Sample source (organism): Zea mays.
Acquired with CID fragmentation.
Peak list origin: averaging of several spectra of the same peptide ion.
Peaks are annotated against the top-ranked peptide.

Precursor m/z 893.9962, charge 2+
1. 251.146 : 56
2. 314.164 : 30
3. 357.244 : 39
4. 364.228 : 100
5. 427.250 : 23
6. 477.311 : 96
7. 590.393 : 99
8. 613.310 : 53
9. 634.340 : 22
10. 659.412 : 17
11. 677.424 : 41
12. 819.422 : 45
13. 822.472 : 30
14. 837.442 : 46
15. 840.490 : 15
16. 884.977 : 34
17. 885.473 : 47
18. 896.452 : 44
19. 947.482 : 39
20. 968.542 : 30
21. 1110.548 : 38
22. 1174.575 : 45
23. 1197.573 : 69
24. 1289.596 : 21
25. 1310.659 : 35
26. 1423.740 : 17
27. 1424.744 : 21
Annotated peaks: b2+ at 251.146; y3+ at 357.244; b3+ at 364.228; b4+ at 477.311; b5+ at 590.393; y5+ at 634.340; b6-H2O+ at 659.412; b6+ at 677.424; y7+ at 819.422; b7-H2O+ at 822.472; y14++ at 837.442; b7+ at 840.490; precursor-H2O++ at 884.977; precursor-NH3++ at 885.473; y8+ at 947.482; b8+ at 968.542; y9+ at 1110.548; y10+ at 1197.573; y11+ at 1310.659; y12+ at 1423.740; y12+ isotope at 1424.744
Candidate: LHLILSYQGQNYPIK
Chance of being right: 0.99
Modified residues: none
Chemical formula: C84H131N21O22
Theoretical neutral mass: 1785.9778 Da
Intensity explained: 81%
Residues the ladder does not order: G9-Q10, N11-Y12, P13-K15